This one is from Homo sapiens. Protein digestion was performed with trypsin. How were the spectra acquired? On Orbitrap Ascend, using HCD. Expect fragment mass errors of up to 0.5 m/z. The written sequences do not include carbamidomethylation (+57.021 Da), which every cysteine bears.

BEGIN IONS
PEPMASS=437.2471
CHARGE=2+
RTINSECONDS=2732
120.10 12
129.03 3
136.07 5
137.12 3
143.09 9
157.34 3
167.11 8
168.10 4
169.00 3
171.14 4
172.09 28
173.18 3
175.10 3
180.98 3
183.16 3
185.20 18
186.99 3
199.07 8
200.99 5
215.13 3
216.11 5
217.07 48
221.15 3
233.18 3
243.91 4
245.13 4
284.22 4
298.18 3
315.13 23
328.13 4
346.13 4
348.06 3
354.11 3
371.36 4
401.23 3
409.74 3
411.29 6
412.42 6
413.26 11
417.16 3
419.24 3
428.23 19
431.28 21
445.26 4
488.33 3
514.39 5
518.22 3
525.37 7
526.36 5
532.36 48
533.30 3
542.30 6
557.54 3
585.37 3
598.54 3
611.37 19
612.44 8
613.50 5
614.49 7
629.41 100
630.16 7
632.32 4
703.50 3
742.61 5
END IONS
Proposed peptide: MLPTFVR[Label:13C(6)15N(4)]
How sure: 0.99
Share of listed intensity explained: 60%
Backbone bonds with an ion: 5 of 6
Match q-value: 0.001
Precursor neutral mass: 872.480 Da
Ions assigned: 120.10: F immonium, 167.11: y1-H2O, 185.20: y1, 217.07: a2, 245.13: b2, 284.22: y2, 315.13: y5(2+), 413.26: y3-H2O, 428.23: parent-H2O(2+), 431.28: y3, 514.39: y4-H2O, 532.36: y4, 533.30: y4 M+1, 611.37: y5-H2O, 629.41: y5